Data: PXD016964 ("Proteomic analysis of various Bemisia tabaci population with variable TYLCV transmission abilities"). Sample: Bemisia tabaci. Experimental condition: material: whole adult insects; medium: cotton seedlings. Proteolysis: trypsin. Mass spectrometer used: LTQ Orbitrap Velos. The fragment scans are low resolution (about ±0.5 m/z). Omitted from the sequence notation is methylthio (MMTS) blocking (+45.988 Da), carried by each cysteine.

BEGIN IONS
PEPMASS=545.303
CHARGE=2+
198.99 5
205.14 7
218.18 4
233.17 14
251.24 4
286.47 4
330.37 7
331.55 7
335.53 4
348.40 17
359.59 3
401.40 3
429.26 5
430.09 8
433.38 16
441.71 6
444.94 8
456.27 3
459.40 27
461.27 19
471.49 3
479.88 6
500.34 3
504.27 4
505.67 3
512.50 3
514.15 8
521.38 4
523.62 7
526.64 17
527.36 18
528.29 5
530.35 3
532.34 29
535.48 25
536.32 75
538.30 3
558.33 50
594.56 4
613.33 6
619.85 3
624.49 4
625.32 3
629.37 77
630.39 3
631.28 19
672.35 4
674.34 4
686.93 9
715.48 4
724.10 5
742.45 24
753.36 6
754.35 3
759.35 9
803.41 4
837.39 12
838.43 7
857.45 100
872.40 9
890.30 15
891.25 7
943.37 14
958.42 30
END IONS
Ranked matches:
1. MTDLAVQLAK (confidence 99%)
PTMs: none; Formula: C47H84N12O15S; Explained intensity: 66%; Bond coverage: 9 of 9; Organism: Bemisia tabaci; Observed mass: 1088.591 Da; Residues the ladder does not order: none
Peak labels: 205.14 a2 | 218.18 y2 | 233.17 b2 | 433.38 a4 | 459.40 y4 | 461.27 b4 | 504.27 a5 | 514.15 b5-H2O | 532.34 b5 | 536.32 precursor-H2O++ | 558.33 y5 | 613.33 b6-H2O | 629.37 y6 | 630.39 y6 isotope | 631.28 b6 | 742.45 y7 | 759.35 b7 | 857.45 y8 | 872.40 b8 | 943.37 b9 | 958.42 y9